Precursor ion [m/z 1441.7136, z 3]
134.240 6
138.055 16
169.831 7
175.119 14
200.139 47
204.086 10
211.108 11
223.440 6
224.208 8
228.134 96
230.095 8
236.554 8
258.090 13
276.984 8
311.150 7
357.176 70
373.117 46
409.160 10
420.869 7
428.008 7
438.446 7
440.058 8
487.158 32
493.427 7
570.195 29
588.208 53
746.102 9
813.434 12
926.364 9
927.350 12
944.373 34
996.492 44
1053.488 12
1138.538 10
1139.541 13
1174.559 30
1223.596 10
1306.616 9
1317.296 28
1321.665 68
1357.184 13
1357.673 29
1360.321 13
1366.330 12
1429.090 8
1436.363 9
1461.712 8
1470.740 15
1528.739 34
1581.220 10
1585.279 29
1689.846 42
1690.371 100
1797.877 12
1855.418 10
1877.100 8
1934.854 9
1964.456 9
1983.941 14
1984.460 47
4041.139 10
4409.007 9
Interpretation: NLEPC[Carbamidomethyl]DNTPIIDN[Deamidated]IAPVVAGISTEEKEKYDEEISSLYR - 85%
Mods: carbamidomethylation on C5 and deamidation on N13 | Formula: C187H296N46O69S | Calculated monoisotopic mass: 4322.0788 Da | Matched intensity: 66% | Cleavages seen: 14 of 37 | Protein: Kinesin heavy chain isoform 5C (KIF5C, O60282) | Position in protein: 389-426 | Residues whose order the peaks leave open: N1-L2, P4-C5, N7-T8, P9-I10, D12-I14, P16-V17, V18-A19, G20-I21, S22-D30, E31-Y37
Peaks accounted for: y(1)+ at 175.12 | y(8)+ at 996.49 | y(17)++ at 1053.49 | y(19)++ at 1138.54 | y(21)++ at 1223.60 | y(23)++ at 1321.67 | y(24)++ at 1357.18 | y(27)++ at 1528.74 | y(28)++ at 1585.28 | y(30)++ at 1690.37 | y(32)++ at 1797.88 | y(33)++ at 1855.42 | y(35)++ at 1983.94 | b(2)+ at 228.13 | b(3)+ at 357.18 | b(8)+ at 944.37 | b(2)-NH3+ at 211.11 | b(8)-H2O+ at 926.36 | b(8)-NH3+ at 927.35 | b(36)-H2O++ at 1984.46 | a(2)+ at 200.14 | PC[Carbamidomethyl]-CO internal at 230.10 | PC[Carbamidomethyl] internal at 258.09 | PC[Carbamidomethyl]D internal at 373.12 | PC[Carbamidomethyl]DN internal at 487.16 | PC[Carbamidomethyl]DNT internal at 588.21

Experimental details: The specimen is from Homo sapiens. Enzyme used for proteolysis: trypsin. The peptide ions were fragmented by HCD.